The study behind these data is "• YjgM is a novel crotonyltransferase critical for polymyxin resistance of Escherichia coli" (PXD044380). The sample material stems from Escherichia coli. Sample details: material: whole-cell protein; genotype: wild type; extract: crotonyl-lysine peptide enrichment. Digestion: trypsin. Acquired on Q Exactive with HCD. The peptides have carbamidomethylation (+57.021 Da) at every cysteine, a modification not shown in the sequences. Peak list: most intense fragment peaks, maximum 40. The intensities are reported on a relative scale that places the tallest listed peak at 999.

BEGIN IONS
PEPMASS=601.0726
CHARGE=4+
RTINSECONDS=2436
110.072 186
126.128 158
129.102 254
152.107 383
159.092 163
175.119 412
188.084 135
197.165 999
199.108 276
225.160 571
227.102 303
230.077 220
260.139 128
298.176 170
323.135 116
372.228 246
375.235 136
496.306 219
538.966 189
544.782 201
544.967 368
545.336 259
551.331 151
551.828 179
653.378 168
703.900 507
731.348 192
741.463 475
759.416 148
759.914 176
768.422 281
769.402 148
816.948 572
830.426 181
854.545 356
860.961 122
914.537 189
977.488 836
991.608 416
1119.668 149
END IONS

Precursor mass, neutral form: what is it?
Subtract 1.00728 from the m/z and multiply the result by 4: 2400.261 Da.

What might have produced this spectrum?
NDNKPLSPETWQHLK[Crotonyl]GLVTR (confidence 99%)

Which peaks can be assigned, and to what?
110.072: immonium H, 159.092: immonium W, 175.119: y1, 199.108: int. PE-CO, 227.102: int. PE, 230.077: b2, 298.176: int. PLS, 375.235: y3, 496.306: y8++, 544.967: y13+++, 545.336: y5, 551.331: y9-H2O++, 551.828: y9-NH3++, 653.378: y10++, 703.900: y11++, 741.463: y6, 759.416: y12-H2O++, 759.914: y12-NH3++, 768.422: y12++, 816.948: y13++, 854.545: y7, 991.608: y8, 1119.668: y9

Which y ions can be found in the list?
y1, y3, y5, y6, y7, y8, y9, y10, y11, y12 and y13.

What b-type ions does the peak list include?
b2.

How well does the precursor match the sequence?
m/z (calc) = 601.0710; error = +2.6 ppm.

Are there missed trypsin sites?
Missed cleavages: none.